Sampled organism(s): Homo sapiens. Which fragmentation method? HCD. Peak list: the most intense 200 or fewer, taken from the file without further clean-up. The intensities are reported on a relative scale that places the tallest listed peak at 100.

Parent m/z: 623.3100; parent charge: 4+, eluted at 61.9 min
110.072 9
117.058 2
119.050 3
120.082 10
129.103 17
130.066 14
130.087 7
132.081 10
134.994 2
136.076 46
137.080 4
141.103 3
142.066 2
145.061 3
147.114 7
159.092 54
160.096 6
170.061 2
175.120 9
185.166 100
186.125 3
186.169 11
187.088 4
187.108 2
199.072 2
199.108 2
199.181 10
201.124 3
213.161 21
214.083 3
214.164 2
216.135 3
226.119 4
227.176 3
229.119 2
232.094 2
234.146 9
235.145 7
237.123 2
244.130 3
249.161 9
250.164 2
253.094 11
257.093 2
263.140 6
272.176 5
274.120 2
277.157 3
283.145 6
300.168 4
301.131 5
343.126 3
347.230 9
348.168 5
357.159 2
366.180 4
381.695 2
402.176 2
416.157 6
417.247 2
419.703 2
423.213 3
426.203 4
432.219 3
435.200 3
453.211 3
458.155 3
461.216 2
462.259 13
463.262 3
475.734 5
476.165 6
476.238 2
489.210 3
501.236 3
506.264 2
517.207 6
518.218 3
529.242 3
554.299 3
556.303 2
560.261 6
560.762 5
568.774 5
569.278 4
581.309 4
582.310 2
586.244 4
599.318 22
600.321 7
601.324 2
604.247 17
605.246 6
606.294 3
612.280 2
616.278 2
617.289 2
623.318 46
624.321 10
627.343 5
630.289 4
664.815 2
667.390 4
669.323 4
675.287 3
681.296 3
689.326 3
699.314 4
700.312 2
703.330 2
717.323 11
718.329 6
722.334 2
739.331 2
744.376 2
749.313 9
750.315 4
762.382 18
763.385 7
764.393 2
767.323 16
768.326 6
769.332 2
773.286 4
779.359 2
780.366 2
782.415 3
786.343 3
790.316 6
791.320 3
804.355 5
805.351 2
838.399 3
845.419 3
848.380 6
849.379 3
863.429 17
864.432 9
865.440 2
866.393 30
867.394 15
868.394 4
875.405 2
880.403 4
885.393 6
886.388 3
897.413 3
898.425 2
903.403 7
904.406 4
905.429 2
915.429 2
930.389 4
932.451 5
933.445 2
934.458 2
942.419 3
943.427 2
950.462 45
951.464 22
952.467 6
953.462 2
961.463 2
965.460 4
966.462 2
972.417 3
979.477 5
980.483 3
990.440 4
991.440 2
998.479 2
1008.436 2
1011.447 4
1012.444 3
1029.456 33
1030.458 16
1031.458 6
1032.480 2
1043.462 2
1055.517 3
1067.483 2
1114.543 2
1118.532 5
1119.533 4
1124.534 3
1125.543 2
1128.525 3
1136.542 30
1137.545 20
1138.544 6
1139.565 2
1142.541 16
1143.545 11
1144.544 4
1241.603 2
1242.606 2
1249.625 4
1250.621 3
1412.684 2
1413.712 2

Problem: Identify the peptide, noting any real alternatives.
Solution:
1. LVSGSEDKYVYIWSTYHDLSK - 0.98

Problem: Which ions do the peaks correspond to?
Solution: 110.072 = Imm-H, 129.103 = y1-H2O, 130.087 = y1-NH3, 136.076 = Imm-Y, 137.080 = Imm-Y iso1, 145.061 = internal SG, 147.114 = y1, 159.092 = Imm-W, 160.096 = Imm-W iso1, 185.166 = a2, 186.169 = a2 iso1, 187.108 = internal VS, 201.124 = internal LS, 213.161 = b2, 214.083 = internal SGS-H2O, 214.164 = b2 iso1, 216.135 = y2-H2O, 229.119 = internal DL, 232.094 = internal SGS, 234.146 = y2, 235.145 = internal YV-CO, 244.130 = internal DK, 249.161 = internal YI-CO, 250.164 = internal YI-CO iso1, 253.094 = internal HD, 263.140 = internal YV, 274.120 = internal WS, 277.157 = internal YI, 301.131 = internal YH, 347.230 = y3, 366.180 = internal HDL, 381.695 = y6 2+, 402.176 = internal TYH, 416.157 = internal YHD, 423.213 = y7-H2O 2+, 426.203 = internal YVY, 432.219 = y7 2+, 453.211 = internal HDLS, 462.259 = y4, 463.262 = y4 iso1, 475.734 = y8 2+, 476.238 = y8 2+ iso1, 489.210 = internal STYH, 506.264 = internal DKYV, 517.207 = internal TYHD, 529.242 = internal YHDL, 554.299 = internal KYVY, 560.261 = y9-NH3 2+, 560.762 = y9-NH3 2+ iso1, 568.774 = y9 2+, 569.278 = y9 2+ iso1, 581.309 = y5-H2O, 582.310 = y5-H2O iso1, 599.318 = y5, 600.321 = y5 iso1, 601.324 = y5 iso2, 744.376 = y6-H2O, 762.382 = y6, 763.385 = y6 iso1, 764.393 = y6 iso2, 845.419 = y7-H2O, 863.429 = y7, 864.432 = y7 iso1, 865.440 = y7 iso2, 932.451 = y8-H2O, 950.462 = y8, 951.464 = y8 iso1, 952.467 = y8 iso2, 961.463 = b9-H2O, 979.477 = b9, 980.483 = b9 iso1, 1118.532 = y9-H2O, 1119.533 = y9-H2O iso1, 1136.542 = y9, 1137.545 = y9 iso1, 1138.544 = y9 iso2, 1241.603 = b11, 1242.606 = b11 iso1, 1249.625 = y10, 1250.621 = y10 iso1, 1412.684 = y11

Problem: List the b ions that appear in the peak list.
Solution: b2, b9 and b11.

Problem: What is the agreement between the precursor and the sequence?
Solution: m/z (calc) = 623.3101; error = -0.2 ppm.